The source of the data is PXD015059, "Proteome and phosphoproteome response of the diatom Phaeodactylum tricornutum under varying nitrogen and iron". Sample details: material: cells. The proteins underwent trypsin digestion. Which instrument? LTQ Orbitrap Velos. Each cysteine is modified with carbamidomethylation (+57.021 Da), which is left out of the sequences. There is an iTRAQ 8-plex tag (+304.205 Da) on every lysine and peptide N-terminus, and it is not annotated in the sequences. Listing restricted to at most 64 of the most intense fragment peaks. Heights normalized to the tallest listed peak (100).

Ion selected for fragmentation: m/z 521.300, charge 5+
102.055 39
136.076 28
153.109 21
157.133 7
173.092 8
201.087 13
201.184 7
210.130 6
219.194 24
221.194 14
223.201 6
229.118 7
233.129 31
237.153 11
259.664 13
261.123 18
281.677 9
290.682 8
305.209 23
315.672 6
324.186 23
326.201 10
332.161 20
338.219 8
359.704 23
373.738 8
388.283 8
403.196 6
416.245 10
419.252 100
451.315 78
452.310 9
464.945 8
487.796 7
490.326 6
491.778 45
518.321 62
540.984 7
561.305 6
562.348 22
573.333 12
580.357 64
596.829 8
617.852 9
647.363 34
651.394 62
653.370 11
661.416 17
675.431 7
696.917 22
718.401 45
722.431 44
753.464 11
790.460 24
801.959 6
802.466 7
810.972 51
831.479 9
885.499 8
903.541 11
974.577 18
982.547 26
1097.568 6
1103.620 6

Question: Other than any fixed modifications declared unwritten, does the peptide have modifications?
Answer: No modification to report.

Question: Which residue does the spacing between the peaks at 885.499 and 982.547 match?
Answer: Observed 97.048, residue mass 97.053, matched to proline (P).

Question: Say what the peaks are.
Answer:
- y1 +K, 451.32
- y2 +E, 580.36
- y2^2, 290.68
- y3 +A, 651.39
- y3^2, 326.20
- y4 +A, 722.43
- y5 +Y, 885.50
- y6 +P, 982.55
- y6^2, 491.78
- y7 +D, 1097.57
- b1 +N, 419.25
- b2 +V, 518.32
- b3 +E, 647.36
- b4 +A, 718.40
- b5 +L, 831.48
- b7^2 +EK, 696.92
- b8^2 +L, 753.46
- b9^2 +D, 810.97
- y2-H2O, 562.35
- y2-H2O^2, 281.68
- y8-H2O^2, 596.83
- b9-H2O^2, 801.96
- b9-NH3^2, 802.47
- a2, 490.33
- int(EA-CO), 173.09
- int(EA), 201.09
- int(VE), 229.12
- int(PY-CO), 233.13
- int(PY), 261.12
- int(PYA), 332.16
- int(PYAA), 403.20
- int(KLD), 661.42
- int(LEK), 675.43
- int(EKLD), 790.46
- immonium E, 102.06
- immonium Y, 136.08
- cleaved tag, 305.21

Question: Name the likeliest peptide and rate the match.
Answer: {"NVEALEKLDPYAAEK": "firm, 99%"}